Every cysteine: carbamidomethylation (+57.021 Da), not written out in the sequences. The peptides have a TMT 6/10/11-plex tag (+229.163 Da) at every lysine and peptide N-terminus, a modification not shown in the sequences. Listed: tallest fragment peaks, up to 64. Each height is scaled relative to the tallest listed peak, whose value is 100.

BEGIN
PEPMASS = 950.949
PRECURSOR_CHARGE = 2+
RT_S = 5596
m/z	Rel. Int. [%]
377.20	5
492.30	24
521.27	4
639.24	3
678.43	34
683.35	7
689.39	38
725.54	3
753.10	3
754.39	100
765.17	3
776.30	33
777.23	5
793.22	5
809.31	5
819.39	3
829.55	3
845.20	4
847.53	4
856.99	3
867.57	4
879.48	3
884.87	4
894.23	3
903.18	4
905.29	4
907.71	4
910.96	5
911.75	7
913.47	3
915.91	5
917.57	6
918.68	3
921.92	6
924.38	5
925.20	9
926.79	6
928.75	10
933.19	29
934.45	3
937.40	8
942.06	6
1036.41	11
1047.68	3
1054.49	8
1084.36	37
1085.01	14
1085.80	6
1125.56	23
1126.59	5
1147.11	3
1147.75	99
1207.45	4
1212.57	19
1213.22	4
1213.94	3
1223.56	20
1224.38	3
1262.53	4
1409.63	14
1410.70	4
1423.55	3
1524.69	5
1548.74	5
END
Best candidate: FDFDPQEDGELGFR (99%)
Modifications: only the fixed ones
Calculated monoisotopic mass: 1899.8842 Da
Explained intensity: 44%
Backbone bonds with an ion: 4 of 13
Protein match: Growth factor receptor-bound protein 2 (GRB2, P62993)
Cleavage: one end was not made by the enzyme
Peak identities: 678.43 (y6) | 1147.75 (y10) | 1524.69 (y13 +DFD) | 377.20 (b1 +F) | 639.24 (b3 +DF) | 754.39 (b4 +D) | 1223.56 (b8) | 492.30 (b2 or y4) | 1409.63 (y12 or b10) | 942.06 (parent-H2O++) | 1224.38 (b8 isotope)

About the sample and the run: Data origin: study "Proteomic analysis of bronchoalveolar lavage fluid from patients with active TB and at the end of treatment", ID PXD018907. The sample is from Homo sapiens. Recorded for this sample: material: bronchoalveolar lavage fluid supernatant; mixed groups: active TB pretreatment and end of treatment in one TMT set; extract: albumin and IgG depleted, C18 StageTip fractionated peptides; fraction: fraction 2. Digestion enzyme: trypsin. The mass spectrometer used was Orbitrap Fusion Lumos, with CID as the fragmentation method. Fragment masses are of low resolution, good to about 0.5 m/z.